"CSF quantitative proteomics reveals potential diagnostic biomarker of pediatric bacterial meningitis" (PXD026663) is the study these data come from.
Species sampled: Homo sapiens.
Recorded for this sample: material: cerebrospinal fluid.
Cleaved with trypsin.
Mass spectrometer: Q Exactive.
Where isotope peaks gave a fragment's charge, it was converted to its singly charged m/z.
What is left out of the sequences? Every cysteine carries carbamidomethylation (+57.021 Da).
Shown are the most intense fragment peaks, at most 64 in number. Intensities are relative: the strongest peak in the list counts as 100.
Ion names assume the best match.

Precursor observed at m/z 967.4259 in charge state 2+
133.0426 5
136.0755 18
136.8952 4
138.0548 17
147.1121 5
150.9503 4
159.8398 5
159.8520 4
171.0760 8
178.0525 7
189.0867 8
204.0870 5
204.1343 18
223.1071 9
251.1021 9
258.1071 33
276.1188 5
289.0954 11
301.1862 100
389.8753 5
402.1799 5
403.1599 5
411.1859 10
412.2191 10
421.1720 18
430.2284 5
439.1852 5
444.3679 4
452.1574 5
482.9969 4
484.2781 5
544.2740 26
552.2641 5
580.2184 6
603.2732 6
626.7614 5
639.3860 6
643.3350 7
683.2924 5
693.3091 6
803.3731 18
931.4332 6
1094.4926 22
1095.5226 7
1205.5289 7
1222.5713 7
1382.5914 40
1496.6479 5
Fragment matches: y1+ +K (147.11), y2+ +G (204.13), y3+ +P (301.19), y4+ +E (430.23), y5+ +N (544.27), y6+ +V (643.34), y7+ +C (803.37), y8+ +Q (931.43), y9+ +Y (1094.49), y10+ +Q (1222.57), y11+ +C (1382.59), b2+ +TS (189.09), b3+ +S (276.12), b4+ +Y (439.19), b5+ +L (552.26), y4-H2O+ (412.22), y10-NH3+ (1205.53), y10-NH3++ (603.27), y11-NH3++ (683.29), b2-H2O+ (171.08), b3-H2O+ (258.11), b4-H2O+ (421.17), a4+ (411.19), SY-CO internal (223.11), SY internal (251.10), CQ internal (289.10), LCQ internal (402.18), CQY internal (452.16), CQYQ internal (580.22), imm(C(cam)) (133.04), imm(Y) (136.08)
Rank 1: TSSYLCQYQCVNEPGK - 0.99
PTMs: only the fixed ones
Chemical formula: C81H124N22O29S2
Calculated monoisotopic mass: 1932.8346 Da
Share of listed intensity explained: 82%
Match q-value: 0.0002
Protein: EGF-containing fibulin-like extracellular matrix protein 1 (EFEMP1, Q12805)
Neutral mass: 1932.837 Da
Residues the ladder does not order: T1-S2